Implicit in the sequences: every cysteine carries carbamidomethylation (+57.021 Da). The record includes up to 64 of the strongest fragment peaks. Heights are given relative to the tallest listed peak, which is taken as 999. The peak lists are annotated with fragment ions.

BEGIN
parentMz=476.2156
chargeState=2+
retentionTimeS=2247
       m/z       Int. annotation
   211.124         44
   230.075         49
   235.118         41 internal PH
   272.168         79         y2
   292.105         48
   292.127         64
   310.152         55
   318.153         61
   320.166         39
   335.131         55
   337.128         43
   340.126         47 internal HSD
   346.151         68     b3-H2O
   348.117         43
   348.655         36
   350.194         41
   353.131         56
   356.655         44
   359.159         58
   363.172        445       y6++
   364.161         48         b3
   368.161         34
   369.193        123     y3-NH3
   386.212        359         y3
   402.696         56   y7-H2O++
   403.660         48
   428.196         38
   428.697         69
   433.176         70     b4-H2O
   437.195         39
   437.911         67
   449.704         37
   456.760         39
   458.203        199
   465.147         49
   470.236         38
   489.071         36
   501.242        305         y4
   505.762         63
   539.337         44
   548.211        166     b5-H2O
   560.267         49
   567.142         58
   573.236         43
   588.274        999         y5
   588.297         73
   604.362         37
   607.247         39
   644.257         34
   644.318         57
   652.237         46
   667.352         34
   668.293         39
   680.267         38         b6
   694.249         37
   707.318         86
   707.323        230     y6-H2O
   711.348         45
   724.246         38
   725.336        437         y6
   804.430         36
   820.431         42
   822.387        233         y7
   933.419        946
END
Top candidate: EPHSDNPR
Assignment confidence: high, 99%
PTMs: none | Elemental formula: C38H58N14O15 | Calculated mass: 950.4206 Da | Precursor mass error: -4.2 ppm | Share of listed intensity explained: 53% | Bond coverage: 6 of 7 | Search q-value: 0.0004 | From protein: Carbamoyl phosphate synthase large chain (carB, Q9A4D6) | Position in protein: 846-853 | Organism: Caulobacter vibrioides | Precursor neutral mass: 950.417 Da | Termini: one end was not made by the enzyme

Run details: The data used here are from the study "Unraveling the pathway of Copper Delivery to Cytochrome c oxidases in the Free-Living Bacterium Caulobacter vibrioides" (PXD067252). The sample originates from Caulobacter vibrioides NA1000. Conditions of this sample: strain: NA1000; material: whole cells. Digestion protease: trypsin. The data come from timsTOF Pro.